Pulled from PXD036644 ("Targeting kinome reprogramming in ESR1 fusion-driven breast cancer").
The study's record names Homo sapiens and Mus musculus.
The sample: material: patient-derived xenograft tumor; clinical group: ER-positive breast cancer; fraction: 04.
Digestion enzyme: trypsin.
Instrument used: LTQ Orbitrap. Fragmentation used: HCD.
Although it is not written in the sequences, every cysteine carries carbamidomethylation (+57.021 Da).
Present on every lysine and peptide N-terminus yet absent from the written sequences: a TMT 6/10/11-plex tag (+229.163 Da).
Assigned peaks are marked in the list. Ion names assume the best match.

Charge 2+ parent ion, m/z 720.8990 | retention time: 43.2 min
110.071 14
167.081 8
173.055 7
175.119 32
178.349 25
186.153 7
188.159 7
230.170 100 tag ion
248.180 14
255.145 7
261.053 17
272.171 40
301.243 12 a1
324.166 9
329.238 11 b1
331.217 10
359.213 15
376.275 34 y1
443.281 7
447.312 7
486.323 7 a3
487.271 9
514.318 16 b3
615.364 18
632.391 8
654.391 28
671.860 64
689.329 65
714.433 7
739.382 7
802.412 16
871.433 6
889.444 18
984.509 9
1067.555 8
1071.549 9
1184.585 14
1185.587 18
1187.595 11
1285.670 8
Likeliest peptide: VGQMQYEK
Probability: 90%
Modified residues: only the fixed ones
Formula: C58[13C]8H107N13[15N]2O18S
Calculated mass: 1439.7848 Da
Matched intensity: 25%
Cleavages seen: 3 of 7
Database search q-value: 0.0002
Measured neutral mass: 1439.783 Da
Order not fixed by the main ion series: G2-Q3, M4-E7